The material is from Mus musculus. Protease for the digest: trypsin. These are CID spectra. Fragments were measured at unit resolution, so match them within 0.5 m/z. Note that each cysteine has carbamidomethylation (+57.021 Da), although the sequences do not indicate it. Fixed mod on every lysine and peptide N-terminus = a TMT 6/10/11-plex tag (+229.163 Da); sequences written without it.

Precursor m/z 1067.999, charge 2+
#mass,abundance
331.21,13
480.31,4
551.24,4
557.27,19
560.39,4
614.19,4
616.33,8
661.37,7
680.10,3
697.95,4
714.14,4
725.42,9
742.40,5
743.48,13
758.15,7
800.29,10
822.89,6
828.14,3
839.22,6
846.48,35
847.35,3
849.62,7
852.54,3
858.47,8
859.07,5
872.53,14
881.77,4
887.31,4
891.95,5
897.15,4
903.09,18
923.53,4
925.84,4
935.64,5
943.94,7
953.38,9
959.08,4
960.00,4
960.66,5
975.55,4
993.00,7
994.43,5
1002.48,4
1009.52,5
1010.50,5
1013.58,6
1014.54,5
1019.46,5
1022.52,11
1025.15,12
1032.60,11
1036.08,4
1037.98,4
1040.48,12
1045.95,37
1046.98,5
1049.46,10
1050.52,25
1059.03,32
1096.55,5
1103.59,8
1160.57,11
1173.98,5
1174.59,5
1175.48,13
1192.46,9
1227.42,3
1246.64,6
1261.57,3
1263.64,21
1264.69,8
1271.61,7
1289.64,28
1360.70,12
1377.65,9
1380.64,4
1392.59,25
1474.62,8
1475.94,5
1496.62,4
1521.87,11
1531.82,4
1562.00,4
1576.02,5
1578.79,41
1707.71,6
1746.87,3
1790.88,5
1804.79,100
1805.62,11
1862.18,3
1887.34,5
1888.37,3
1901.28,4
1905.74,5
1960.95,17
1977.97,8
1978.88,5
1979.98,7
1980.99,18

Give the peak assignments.
331.21 → b1
557.27 → b3
560.39 → y5
661.37 → y6
725.42 → b5-18
743.48 → b5
846.48 → y8
847.35 → y8 isotope
872.53 → b6
903.09 → y17^2
975.55 → y9
1032.60 → y10
1059.03 → prec-18^2
1103.59 → b8
1160.57 → b9
1174.59 → y11-18
1192.46 → y11
1246.64 → y12-17
1263.64 → y12
1264.69 → y12 isotope
1271.61 → b10-18
1289.64 → b10
1360.70 → b11
1392.59 → y13
1474.62 → b12
1521.87 → y14
1578.79 → y15
1707.71 → y16
1790.88 → b15
1804.79 → y17
1805.62 → y17 isotope
1960.95 → b17

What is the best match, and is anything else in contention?
TPEGEEACGEANTSQAVR [99%]